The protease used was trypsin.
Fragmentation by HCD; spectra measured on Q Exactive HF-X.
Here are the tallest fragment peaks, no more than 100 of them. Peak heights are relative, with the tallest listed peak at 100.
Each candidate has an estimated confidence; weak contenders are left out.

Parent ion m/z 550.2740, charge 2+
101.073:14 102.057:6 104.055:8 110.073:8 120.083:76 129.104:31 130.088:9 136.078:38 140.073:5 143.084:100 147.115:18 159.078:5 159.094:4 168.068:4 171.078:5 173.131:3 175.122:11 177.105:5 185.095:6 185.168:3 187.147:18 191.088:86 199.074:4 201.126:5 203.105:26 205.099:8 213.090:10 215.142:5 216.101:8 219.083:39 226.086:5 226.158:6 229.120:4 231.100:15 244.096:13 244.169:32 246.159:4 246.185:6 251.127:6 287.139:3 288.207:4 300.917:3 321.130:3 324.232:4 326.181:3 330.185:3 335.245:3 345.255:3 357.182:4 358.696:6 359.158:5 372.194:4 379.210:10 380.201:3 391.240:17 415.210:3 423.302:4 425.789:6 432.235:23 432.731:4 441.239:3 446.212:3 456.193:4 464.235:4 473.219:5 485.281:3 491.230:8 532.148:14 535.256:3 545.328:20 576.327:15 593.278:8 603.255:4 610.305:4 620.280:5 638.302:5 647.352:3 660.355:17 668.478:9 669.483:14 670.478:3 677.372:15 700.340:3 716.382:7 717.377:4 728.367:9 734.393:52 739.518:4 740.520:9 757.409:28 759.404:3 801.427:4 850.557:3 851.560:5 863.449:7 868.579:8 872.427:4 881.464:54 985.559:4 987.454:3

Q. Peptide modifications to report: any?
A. Modifications to report: none.

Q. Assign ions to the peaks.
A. imm. Q 101.073, imm. M 104.055, imm. F 120.083, y(1)-H2O 129.104, y(1)-NH3 130.088, y(1) 147.115, a(2) 191.088, internal GTG 216.101, b(2) 219.083, y(2)-H2O 226.158, y(2) 244.169, internal TGQ 287.139, y(6)-H2O²⁺ 330.185, y(7)-H2O²⁺ 358.696, y(3) 391.240, y(8)-H2O²⁺ 432.235, y(8)²⁺ 441.239, y(5) 576.327, y(6) 677.372, y(7)-H2O 716.382, y(7) 734.393, y(8)-H2O 863.449, y(8) 881.464

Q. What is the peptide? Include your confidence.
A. SMFGTGQFPK
Assignment confidence: firm, 99%
Probably mixed in: NEIKQDYPDLWAR, charge 3, m/z 549.95; its peaks: y(1) 175.122, b(2) 244.096, y(2) 246.159, b(3) 357.182, b(4) 485.281, y(4) 545.328, y(5) 660.355, b(6) 728.367, y(6) 757.409